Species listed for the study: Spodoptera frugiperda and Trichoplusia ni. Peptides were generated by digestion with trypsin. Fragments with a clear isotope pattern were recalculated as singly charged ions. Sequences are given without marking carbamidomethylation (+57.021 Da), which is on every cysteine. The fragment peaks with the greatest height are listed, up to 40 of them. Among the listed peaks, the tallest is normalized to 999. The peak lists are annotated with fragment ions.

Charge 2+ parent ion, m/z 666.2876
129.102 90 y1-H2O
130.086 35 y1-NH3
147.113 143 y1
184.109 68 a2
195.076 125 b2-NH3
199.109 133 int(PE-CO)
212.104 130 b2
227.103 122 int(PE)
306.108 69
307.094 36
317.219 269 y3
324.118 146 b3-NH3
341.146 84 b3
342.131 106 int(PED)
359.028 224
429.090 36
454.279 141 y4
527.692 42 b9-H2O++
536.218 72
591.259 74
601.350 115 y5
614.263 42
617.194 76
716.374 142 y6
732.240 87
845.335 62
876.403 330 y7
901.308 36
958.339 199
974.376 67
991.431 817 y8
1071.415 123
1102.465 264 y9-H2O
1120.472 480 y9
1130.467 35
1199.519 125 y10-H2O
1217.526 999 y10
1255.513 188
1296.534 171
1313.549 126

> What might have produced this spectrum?
- NPEDCDFHGIK 0.99

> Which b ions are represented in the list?
b2 and b3.

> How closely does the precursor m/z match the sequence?
Calculated m/z 666.2879 implies an error of -0.4 ppm.

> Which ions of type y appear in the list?
y1, y3, y4, y5, y6, y7, y8, y9 and y10.

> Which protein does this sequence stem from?
Protein BCCIP homolog (LOC118270656, A0A2H1X1Z7, Spodoptera frugiperda), residues 51 to 61; it is shared, with other genes numbering 2.